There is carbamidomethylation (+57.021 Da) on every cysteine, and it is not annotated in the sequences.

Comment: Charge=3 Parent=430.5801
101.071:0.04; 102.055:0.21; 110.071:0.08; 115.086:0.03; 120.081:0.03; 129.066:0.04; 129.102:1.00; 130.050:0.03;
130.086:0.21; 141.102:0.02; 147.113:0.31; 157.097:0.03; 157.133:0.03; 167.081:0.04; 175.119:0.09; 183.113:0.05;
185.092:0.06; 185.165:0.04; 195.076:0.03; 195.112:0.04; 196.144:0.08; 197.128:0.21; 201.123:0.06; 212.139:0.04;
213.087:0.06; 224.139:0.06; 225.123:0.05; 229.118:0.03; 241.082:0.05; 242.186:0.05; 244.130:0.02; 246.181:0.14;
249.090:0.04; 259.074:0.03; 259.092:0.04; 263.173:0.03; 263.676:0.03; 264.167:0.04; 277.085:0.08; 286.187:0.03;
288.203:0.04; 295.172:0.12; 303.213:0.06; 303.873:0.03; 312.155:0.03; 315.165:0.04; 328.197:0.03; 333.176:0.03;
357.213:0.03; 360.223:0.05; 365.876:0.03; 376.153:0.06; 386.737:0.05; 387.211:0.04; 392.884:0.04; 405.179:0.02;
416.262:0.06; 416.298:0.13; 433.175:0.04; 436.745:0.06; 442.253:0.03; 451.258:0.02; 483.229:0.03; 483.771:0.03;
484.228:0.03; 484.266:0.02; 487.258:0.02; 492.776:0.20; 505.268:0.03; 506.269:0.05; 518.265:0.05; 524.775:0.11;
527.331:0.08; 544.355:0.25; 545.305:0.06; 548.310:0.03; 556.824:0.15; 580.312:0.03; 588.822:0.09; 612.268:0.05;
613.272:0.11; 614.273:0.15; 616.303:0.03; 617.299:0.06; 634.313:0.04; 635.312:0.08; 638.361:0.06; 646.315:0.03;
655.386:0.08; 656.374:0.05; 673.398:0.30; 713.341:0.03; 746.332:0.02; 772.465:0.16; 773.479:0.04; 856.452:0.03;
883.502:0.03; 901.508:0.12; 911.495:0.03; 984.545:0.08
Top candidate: LKM[+15.9949]EVEQLRK
Reliability: almost certain, 99%
Modifications: oxidation on M3 | Elemental formula: C55H100N16O17S | Calculated mass: 1288.7173 Da | Mass error: +0.9 ppm | Bonds covered: 9 of 9 | Protein match: Guanine nucleotide-binding protein G(I)/G(S)/G(O) subunit gamma-11 (GNG11, P61952) | Position in protein: 15-24 | Stretches of unproven order: none
Fragment ions: 101.07 imm. Q, 102.06 imm. E, 129.10 y1-H2O, 130.09 y1-NH3, 147.11 y1, 195.11 b3++, 242.19 b2, 264.17 y4-NH3++, 286.19 y2-NH3, 303.21 y2, 328.20 y5-H2O++, 376.15 M[+15.9949]EV internal, 386.74 y6++, 392.88 y9+++, 405.18 KM[+15.9949]E internal, 416.30 y3, 442.25 y7-H2O++, 451.26 y7++, 492.78 y8-CH4SO++, 518.27 b4, 524.78 y8++, 527.33 y4-NH3, 544.36 y4, 556.82 y9-CH4SO++, 580.31 y9-NH3++, 588.82 y9++, 655.39 y5-H2O, 656.37 y5-NH3, 673.40 y5, 772.47 y6, 883.50 y7-H2O, 901.51 y7, 984.55 y8-CH4SO

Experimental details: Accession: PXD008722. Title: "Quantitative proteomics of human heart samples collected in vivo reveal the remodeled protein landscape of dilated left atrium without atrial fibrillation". Sample organism: Homo sapiens. Sample conditions: material: right atrium biopsy; clinical group: mitral valve regurgitation; fraction: 4. Digested with trypsin. The measurements used Q Exactive as the mass spectrometer and HCD for fragmentation.